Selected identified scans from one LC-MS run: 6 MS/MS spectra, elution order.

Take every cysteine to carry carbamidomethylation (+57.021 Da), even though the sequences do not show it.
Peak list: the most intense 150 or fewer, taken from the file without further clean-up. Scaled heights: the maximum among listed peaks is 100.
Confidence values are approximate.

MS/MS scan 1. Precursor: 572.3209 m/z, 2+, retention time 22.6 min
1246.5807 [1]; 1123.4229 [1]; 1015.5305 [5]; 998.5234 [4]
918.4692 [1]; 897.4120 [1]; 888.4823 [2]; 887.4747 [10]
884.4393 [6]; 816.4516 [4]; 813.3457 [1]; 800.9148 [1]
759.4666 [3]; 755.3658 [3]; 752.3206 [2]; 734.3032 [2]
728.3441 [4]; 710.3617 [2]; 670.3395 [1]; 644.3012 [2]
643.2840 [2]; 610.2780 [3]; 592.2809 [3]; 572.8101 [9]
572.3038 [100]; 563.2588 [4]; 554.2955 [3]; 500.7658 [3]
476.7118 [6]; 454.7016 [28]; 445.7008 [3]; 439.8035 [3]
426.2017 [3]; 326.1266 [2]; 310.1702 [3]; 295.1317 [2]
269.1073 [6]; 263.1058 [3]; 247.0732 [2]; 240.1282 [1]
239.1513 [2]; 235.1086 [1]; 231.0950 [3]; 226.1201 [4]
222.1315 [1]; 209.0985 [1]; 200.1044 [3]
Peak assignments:
y8: 816.4516
y9 +A: 887.4747
y10 +Q: 1015.5305
b9: 884.4393
y10-17: 998.5234
b2-18: 239.1513
internal AGP: 226.1201
y9 iso1: 888.4823
Candidate: KQAGPSSVELK
Confidence: 90%
Share of listed intensity explained: 14%

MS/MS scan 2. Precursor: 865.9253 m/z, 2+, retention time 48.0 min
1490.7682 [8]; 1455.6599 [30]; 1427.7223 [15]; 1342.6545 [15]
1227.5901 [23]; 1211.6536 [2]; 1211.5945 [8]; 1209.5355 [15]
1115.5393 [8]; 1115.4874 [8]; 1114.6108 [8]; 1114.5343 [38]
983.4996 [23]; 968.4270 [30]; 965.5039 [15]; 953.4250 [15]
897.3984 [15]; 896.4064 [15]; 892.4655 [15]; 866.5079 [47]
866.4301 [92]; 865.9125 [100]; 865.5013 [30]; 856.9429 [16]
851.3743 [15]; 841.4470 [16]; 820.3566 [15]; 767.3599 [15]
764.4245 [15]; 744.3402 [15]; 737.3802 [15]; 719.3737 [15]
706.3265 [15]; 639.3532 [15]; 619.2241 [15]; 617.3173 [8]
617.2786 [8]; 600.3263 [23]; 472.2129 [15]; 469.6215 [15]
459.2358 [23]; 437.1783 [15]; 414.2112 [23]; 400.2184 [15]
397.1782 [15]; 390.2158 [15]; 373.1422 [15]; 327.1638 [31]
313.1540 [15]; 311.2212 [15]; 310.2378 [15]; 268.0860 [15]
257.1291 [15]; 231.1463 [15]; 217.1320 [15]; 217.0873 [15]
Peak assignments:
y9: 896.4064
y11 +FA: 1114.5343
y12 +L: 1227.5901
y14 +NN: 1455.6599
b3 +KFN: 390.2158
b8: 892.4655
y4-18: 400.2184
y11 iso1: 1115.5393
Candidate: KFNNLFAGGNYSEAAK
Confidence: 90%
Share of listed intensity explained: 15%

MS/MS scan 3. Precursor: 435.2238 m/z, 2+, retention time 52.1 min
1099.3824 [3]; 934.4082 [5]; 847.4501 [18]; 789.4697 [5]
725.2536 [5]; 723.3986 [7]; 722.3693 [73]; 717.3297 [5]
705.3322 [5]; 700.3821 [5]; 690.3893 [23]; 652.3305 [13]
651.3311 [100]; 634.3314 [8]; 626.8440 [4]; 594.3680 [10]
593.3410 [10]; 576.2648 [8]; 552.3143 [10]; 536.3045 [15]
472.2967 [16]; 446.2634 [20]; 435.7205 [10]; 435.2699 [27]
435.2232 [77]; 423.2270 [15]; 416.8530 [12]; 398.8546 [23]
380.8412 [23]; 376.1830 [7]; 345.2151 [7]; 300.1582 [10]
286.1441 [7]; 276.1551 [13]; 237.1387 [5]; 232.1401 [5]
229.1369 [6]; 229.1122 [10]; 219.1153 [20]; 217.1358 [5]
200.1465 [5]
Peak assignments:
y2 +EK: 276.1551
y3 +F: 423.2270
y4 +L: 536.3045
y5 +D: 651.3311
y6 +A: 722.3693
b2 +FA: 219.1153
b6-18: 705.3322
precursor^2: 435.2232
internal DLF: 376.1830
precursor^2 iso1: 435.7205
y5 iso1: 652.3305
Candidate: FADLFEK
Confidence: 99%
Share of listed intensity explained: 53%

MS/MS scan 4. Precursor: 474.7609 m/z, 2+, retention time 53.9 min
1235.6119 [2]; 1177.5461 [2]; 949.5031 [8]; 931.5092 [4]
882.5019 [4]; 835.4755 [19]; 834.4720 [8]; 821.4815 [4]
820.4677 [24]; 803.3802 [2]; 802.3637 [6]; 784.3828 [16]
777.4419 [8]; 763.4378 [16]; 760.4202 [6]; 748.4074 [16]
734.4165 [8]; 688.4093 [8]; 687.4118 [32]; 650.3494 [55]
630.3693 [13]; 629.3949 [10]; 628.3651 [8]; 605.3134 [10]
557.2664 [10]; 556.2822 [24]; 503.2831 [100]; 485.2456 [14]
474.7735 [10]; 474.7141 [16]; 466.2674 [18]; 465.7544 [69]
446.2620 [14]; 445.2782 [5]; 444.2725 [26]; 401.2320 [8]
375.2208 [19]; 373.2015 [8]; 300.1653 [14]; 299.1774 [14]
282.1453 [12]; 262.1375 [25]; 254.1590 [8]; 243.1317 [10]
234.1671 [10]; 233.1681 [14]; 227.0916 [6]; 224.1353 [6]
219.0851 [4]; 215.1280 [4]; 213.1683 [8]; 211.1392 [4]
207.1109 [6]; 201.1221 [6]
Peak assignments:
y2 +DK: 262.1375
y3 +L: 375.2208
y4 +A: 446.2620
y5 +G: 503.2831
y6 +F: 650.3494
y7 +L: 763.4378
y8 +G: 820.4677
b3 +QGL: 299.1774
b3-17: 282.1453
b5-18: 485.2456
b6-18: 556.2822
b6-17: 557.2664
precursor-18^2: 465.7544
Candidate: QGLFGALDK
Confidence: 99%
Share of listed intensity explained: 51%

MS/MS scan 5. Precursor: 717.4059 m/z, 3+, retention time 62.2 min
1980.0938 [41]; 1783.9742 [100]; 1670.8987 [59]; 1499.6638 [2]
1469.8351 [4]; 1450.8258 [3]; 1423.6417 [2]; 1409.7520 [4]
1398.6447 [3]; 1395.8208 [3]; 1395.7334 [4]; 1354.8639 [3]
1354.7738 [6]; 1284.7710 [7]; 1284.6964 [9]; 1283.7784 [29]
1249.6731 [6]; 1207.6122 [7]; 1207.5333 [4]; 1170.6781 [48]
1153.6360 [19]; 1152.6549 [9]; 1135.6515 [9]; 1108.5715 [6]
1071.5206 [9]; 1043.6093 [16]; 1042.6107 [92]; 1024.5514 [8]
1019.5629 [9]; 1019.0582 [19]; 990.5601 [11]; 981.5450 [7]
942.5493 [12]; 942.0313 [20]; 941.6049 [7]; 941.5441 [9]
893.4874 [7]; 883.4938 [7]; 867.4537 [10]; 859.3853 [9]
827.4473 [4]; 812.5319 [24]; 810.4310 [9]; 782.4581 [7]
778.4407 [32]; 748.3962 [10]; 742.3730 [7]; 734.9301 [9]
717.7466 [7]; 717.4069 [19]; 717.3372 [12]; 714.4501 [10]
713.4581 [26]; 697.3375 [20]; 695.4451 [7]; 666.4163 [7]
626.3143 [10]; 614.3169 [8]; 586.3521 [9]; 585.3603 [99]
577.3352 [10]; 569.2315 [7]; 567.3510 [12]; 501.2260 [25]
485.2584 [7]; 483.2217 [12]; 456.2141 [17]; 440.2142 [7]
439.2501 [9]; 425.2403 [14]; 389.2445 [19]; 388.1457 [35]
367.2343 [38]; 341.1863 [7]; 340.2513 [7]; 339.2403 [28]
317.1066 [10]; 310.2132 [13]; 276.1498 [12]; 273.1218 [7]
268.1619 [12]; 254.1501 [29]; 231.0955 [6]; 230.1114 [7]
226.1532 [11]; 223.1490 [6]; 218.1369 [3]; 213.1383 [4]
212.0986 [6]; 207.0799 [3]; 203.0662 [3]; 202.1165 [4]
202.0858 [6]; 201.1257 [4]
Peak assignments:
y3 +LEK: 389.2445
y5 +PV: 585.3603
y6 +K: 713.4581
y7 +V: 812.5319
y9 +TE: 1042.6107
y10 +Q: 1170.6781
y11 +L: 1283.7784
y12 +A: 1354.7738
y13^2 +N: 734.9301
y14^2 +S: 778.4407
y15 +D: 1670.8987
y16 +L: 1783.9742
y17^2 +V: 942.0313
y18 +P: 1980.0938
y18^2: 990.5601
y19^2 +G: 1019.0582
b3 +IGP: 268.1619
b4 +V: 367.2343
b9: 867.4537
y5-18: 567.3510
y6-18: 695.4451
y10-18: 1152.6549
y10-17: 1153.6360
y13-18: 1450.8258
y15-17^2: 827.4473
y16-18^2: 883.4938
y18-18^2: 981.5450
b6-18: 577.3352
a4: 339.2403
precursor^3: 717.4069
internal DS: 203.0662
internal KP: 226.1532
internal GPV: 254.1501
internal SNA: 273.1218
internal PVL: 310.2132
internal DSNA: 388.1457
internal PVLD: 425.2403
internal PVLDSN: 626.3143
precursor^3 iso1: 717.7466
y19^2 iso1: 1019.5629
y9 iso1: 1043.6093
y11 iso1: 1284.7710
Candidate: IGPVLDSNALQTEVKPVLEK
Confidence: 99%
Share of listed intensity explained: 71%

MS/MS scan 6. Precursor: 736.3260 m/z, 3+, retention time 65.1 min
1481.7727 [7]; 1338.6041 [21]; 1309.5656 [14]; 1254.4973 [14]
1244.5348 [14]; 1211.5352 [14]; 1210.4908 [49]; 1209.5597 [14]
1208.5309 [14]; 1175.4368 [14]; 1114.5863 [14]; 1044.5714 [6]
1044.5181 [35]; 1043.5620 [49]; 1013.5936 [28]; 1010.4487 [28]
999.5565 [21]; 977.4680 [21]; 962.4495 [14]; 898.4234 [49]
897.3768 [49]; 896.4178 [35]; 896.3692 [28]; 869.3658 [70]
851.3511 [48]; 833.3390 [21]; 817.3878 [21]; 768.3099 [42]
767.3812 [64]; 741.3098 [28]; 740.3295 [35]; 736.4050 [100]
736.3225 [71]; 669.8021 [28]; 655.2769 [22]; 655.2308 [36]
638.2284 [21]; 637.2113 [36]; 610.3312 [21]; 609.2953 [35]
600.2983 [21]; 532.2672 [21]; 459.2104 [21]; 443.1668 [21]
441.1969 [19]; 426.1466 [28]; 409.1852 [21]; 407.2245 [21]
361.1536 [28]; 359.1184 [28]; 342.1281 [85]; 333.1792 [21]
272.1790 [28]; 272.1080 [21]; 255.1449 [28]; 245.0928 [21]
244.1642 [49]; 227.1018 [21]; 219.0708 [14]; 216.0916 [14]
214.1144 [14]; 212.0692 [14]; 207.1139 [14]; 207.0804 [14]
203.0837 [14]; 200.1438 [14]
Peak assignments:
y2 +PK: 244.1642
y3 +Y: 407.2245
y5 +AM: 609.2953
y7 +SA: 767.3812
y8 +M: 898.4234
y12: 1338.6041
y12^2: 669.8021
b6: 655.2308
b7 +I: 768.3099
b8 +T: 869.3658
b11 +PED: 1210.4908
b12 +V: 1309.5656
b12^2: 655.2769
y8-17^2: 441.1969
b6-18: 637.2113
b8-18: 851.3511
precursor^3: 736.3225
internal PED: 342.1281
internal MSAA: 361.1536
Candidate: ETHGDDITPEDVMSAAMYPK
Confidence: 90%
Share of listed intensity explained: 42%

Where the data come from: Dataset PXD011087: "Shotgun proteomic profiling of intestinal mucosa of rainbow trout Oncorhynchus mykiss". The sample was prepared from Oncorhynchus mykiss. Peptides were produced with trypsin as the protease. Measured on TripleTOF 5600.